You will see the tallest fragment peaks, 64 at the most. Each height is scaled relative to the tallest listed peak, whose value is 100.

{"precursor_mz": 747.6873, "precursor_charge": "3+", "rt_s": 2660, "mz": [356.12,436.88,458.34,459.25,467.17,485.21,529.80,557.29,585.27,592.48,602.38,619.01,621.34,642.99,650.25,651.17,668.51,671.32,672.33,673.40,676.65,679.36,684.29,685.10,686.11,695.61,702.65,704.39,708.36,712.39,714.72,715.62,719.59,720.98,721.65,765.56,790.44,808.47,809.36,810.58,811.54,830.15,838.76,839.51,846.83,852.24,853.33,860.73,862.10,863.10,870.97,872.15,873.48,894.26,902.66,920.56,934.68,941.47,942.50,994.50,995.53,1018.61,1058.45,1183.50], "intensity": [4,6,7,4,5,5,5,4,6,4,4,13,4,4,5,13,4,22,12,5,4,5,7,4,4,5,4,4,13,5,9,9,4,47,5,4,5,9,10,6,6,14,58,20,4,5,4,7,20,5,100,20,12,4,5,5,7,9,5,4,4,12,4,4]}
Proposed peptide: [Formyl]-GSSNKPLNDNQWHNVM[Oxidation]ISR 25%; alternatively GS[Formyl]SNKPLNDNQWHNVM[Oxidation]ISR 5%; alternatively GSS[Formyl]NKPLNDNQWHNVM[Oxidation]ISR 5%; alternatively something unlisted 65%
The doubt is over which residue is modified.
Ion assignments (best match):
621.34 → y5
1058.45 → y8
651.17 → y10(2+)
708.36 → y11(2+)
765.56 → y12(2+)
712.39 → b7
941.47 → b9
1183.50 → b11
592.48 → b11(2+)
356.12 → b4-18
485.21 → b5-17
808.47 → b8-18
809.36 → b8-17
942.50 → b9 13C

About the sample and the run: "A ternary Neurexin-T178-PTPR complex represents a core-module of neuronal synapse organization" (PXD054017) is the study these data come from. Species in the dataset: Mus musculus and Rattus norvegicus. Sample details: material: brain membrane fraction; treatment: affinity purification with anti-NXPH3; method: Orbitrap Elite, CID top10. enzyme=trypsin. Fragmented by CID. Fragment tolerance: 0.5 m/z.